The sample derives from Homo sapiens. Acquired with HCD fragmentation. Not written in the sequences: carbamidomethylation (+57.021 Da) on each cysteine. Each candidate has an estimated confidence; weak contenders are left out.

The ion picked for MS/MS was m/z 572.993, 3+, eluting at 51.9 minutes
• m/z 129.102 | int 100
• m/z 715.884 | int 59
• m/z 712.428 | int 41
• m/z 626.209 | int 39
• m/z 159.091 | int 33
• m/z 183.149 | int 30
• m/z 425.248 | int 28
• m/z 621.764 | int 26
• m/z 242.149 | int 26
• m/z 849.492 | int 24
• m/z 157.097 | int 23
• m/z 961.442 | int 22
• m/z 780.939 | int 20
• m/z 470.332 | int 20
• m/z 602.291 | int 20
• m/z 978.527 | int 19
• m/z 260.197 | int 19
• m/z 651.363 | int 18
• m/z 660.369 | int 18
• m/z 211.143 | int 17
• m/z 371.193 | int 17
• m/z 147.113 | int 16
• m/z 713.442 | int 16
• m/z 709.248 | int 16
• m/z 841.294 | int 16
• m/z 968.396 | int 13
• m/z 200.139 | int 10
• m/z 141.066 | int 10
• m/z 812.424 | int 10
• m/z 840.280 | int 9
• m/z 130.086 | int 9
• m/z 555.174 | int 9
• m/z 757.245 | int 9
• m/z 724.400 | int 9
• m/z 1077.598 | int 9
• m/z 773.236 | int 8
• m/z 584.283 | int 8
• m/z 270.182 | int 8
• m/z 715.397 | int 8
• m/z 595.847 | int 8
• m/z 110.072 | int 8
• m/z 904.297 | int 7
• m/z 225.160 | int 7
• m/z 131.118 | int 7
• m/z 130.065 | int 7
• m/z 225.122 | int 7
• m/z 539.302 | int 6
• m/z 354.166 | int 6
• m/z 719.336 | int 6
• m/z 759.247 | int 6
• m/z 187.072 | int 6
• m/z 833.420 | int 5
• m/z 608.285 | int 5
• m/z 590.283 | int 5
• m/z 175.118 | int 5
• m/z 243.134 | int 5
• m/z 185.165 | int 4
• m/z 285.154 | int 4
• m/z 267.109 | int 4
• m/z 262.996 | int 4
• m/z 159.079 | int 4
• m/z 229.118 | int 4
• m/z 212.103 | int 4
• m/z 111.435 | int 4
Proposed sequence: GVIQELVEHGANPLLK
Probability correct: 99%
Molecular formula: C77H129N21O23 | Share of listed intensity explained: 61% | From protein: Ankyrin repeat domain-containing protein 16 (ANKRD16, Q6P6B7) | Position in protein: 118-133 | Species: Homo sapiens
Peaks accounted for: imm(H) (110.072), a2 (129.102), y1-NH3 (130.086), y1 (147.113), b2 (157.097), PL-CO internal (183.149), PL internal (211.143), NP internal (212.103), EL-H2O internal (225.122), VE internal (229.118), IQ internal (242.149), EL internal (243.134), y2 (260.197), EH internal (267.109), b3 (270.182), IQE internal (371.193), y8++ (425.248), y4 (470.332), y10++ (539.302), y11++ (595.847), y12-H2O++ (651.363), y12++ (660.369), y7 (712.428), y13-H2O++ (715.397), y13-NH3++ (715.884), y13++ (724.400), y14++ (780.939), y8 (849.492), y9 (978.527), y10 (1077.598)